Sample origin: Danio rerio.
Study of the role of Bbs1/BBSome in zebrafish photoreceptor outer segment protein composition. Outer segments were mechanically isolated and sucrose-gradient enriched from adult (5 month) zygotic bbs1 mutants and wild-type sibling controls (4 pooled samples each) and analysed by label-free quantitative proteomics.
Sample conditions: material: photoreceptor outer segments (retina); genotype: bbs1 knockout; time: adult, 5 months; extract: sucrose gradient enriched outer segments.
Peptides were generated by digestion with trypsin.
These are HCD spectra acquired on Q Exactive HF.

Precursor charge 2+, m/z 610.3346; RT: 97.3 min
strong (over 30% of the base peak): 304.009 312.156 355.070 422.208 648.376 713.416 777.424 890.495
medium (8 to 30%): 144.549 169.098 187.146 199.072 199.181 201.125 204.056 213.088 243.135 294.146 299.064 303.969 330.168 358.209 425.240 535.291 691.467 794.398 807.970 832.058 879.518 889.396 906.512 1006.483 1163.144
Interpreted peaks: y2 +M[Oxidation]K 294.146 | y4 +GA 422.208 | y5 +L 535.291 | y6 +L 648.376 | y7 +E 777.424 | y8 +L 890.495 | b3 +ESL 330.168 | y4-CH4SO 358.209 | y7-CH4SO 713.416 | b2-H2O 199.072 | b3-H2O 312.156 | b4-H2O 425.240 | internal SL 201.125 | internal LE 243.135
Candidates, best first:
1. ESLLELLGAM[Oxidation]K	99%
Explained intensity: 51% | Backbone bonds with an ion: 6 of 10 | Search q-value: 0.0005 | Residues the ladder does not order: E1-L3, G8-A9, M10-K11